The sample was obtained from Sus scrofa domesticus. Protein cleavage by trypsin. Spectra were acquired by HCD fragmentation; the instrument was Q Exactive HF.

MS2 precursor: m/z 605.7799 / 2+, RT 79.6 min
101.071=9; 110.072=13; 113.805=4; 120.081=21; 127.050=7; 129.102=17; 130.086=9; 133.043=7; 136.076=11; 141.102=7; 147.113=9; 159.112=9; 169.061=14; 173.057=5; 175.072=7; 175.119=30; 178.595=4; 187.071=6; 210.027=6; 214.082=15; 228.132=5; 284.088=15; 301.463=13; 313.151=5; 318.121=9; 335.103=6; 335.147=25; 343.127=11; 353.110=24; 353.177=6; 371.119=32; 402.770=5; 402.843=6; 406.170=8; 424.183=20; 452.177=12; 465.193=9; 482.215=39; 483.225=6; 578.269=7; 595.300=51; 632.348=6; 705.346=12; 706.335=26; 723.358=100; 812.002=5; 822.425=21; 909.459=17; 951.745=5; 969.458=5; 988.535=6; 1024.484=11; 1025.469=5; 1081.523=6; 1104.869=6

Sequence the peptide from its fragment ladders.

The 2+ precursor ion, m/z 605.7799, has neutral mass 1209.545 Da.

y series, C-terminal residue first, counted from water plus a proton (19.018):
y1 175.119: +156.101 = R
y2 335.147: +160.028 = C(+57.02)
y3 482.215: +147.068 = F
y4 595.300: +113.085 = L/I
y5 723.358: +128.058 = Q
y6 822.425: +99.067 = V
y7 909.459: +87.034 = S
y8 1024.484: +115.025 = D
Remaining mass between the last y ion and MH+: 186.07 = a gap that fits W, or A + D, or E + G (order open)

So far the sequence reads [gap 186.07]DSVQLFC[Carbamidomethyl]R, with masses in place of the unread parts. Mass does not tell L from I, so L stands for either.

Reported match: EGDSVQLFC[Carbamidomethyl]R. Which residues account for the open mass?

EG accounts for the 186.07 gap (calc. 186.064).
Whole peptide: calculated 1209.545 Da, measured 1209.545.

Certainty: 99%
Fragment matches:
175.12	y1
335.15	y2
482.22	y3
595.30	y4
723.36	y5
822.43	y6
909.46	y7
1024.48	y8
187.07	b2
318.12	y2-NH3
465.19	y3-NH3
578.27	y4-NH3
706.34	y5-NH3
169.06	b2-H2O
284.09	b3-H2O
371.12	b4-H2O
173.06	internal-GD
228.13	internal-VQ
101.07	imm(Q)
120.08	imm(F)
133.04	imm(C(cam))